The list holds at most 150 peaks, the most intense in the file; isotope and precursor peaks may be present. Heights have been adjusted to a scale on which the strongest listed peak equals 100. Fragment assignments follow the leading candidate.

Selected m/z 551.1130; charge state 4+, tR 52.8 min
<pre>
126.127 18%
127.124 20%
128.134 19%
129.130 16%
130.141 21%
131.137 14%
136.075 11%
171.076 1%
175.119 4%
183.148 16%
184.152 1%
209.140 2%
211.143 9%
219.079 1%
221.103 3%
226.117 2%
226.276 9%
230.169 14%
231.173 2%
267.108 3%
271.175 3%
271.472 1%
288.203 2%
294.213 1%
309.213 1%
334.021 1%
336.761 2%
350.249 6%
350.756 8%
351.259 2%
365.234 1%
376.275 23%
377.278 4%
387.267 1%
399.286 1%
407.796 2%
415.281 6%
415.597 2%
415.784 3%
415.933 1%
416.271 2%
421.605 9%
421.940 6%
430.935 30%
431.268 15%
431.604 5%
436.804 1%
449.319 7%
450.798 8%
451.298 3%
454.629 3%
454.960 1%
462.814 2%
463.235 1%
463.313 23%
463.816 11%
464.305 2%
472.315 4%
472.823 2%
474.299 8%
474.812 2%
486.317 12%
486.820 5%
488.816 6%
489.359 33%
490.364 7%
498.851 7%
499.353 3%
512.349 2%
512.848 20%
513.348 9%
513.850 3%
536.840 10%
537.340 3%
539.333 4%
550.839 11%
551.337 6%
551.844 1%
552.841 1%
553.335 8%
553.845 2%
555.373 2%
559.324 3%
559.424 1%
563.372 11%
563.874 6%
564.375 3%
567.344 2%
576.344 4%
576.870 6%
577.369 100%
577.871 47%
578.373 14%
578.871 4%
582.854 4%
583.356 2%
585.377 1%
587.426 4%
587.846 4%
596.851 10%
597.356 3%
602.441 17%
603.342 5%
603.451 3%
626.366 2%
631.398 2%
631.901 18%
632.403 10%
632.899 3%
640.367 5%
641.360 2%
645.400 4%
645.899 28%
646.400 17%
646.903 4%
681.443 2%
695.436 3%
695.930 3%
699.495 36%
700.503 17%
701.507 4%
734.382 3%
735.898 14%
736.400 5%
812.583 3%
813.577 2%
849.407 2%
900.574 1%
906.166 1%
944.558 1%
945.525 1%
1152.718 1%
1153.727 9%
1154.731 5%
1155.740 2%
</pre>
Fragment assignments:
* 376.28 = y1 +K[TMT6plex]
* 489.36 = y2 +L
* 602.44 = y3 +L
* 699.50 = y4 +P
* 350.25 = y4(2+)
* 812.58 = y5 +L
* 587.43 = b1 +[TMT6plex]-K[TMT6plex]
* 294.21 = b1(2+)
* 350.76 = b2(2+) +L
* 399.29 = b3(2+) +P
* 463.31 = b4(2+) +Q
* 512.85 = b5(2+) +V
* 1153.73 = b6 +E
* 577.37 = b6(2+)
* 645.90 = b7(2+) +H
* 430.94 = b7(3+)
* 695.44 = b8(2+) +V
* 183.15 = int LP-CO
* 211.14 = int LP
* 226.12 = int PQ
* 267.11 = int EH
* 230.17 = whole tag
* 126.13 = reporter
* 127.12 = reporter
* 128.13 = reporter
* 129.13 = reporter
* 130.14 = reporter
* 131.14 = reporter
* 184.15 = int LP-CO+i
* 231.17 = whole tag+i
* 351.26 = b2(2+)+i
* 377.28 = y1+i
* 431.27 = b7(3+)+i
* 431.60 = b7(3+)+2i
* 463.82 = b4(2+)+i
* 490.36 = y2+i
* 513.35 = b5(2+)+i
* 513.85 = b5(2+)+2i
* 577.87 = b6(2+)+i
* 578.37 = b6(2+)+2i
* 578.87 = b6(2+)+3i
* 646.40 = b7(2+)+i
* 646.90 = b7(2+)+2i
* 700.50 = y4+i
* 701.51 = y4+2i
* 1154.73 = b6+i
* 1155.74 = b6+2i
Best match: [TMT6plex]-K[TMT6plex]LPQVEHVLPLLK[TMT6plex]
Assignment confidence: 99%
Mods: a TMT 6/10/11-plex tag on the N-terminus, a TMT 6/10/11-plex tag on K1 and a TMT 6/10/11-plex tag on K13
Chemical formula: C96[13C]12H184N21[15N]3O23
Explained intensity: 65%
Cleavages seen: 12 of 12
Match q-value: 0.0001
Stretches of unproven order: none

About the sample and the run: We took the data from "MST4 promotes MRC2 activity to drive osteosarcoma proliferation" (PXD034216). In terms of species, the sample is from Homo sapiens. The sample: strain: SaOS-2; material: osteosarcoma cells; tmt mix: MST4 overexpression and empty vector control, three replicates each. Digested with trypsin. How were the spectra acquired? On Orbitrap Fusion, using HCD.